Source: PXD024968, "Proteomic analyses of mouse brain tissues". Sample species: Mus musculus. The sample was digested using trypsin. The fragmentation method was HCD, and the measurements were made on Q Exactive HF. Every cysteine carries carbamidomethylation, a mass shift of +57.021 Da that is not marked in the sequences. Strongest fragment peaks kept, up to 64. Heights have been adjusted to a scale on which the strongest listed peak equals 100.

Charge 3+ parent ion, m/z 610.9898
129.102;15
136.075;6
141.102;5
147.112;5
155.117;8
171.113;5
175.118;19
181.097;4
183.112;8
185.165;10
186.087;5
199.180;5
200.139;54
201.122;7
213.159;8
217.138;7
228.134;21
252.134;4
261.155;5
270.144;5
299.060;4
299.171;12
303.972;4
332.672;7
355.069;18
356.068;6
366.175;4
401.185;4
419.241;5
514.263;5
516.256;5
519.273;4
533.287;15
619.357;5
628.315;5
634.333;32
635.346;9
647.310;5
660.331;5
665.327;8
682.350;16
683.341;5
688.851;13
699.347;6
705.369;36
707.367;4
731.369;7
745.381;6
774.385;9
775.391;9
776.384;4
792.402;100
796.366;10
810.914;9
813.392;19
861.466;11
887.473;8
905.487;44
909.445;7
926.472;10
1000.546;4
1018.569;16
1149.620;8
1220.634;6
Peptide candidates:
#1 NIANPTAMLLSATNMLR | 99%
Formula: C77H135N23O24S2; Calculated mass: 1829.9492 Da; Precursor mass error: -0.9 ppm; Source protein: Isocitrate dehydrogenase [NAD] subunit, mitochondrial (Idh3b, Q91VA7); Taxon: Mus musculus
Assignments: 175.118 y1, 183.112 internal LS-H2O, 186.087 internal AN, 200.139 a2, 201.122 internal LS, 228.134 b2, 252.134 internal PTA-H2O, 270.144 internal PTA, 299.171 b3, 401.185 internal PTAM, 419.241 y3, 516.256 y4-NH3, 533.287 y4, 634.333 y5, 665.327 b7-NH3, 682.350 b7, 705.369 y6, 774.385 y7-H2O, 792.402 y7, 796.366 b8-NH3, 813.392 b8, 887.473 y8-H2O, 905.487 y8, 909.445 b9-NH3, 926.472 b9, 1018.569 y9, 1149.620 y10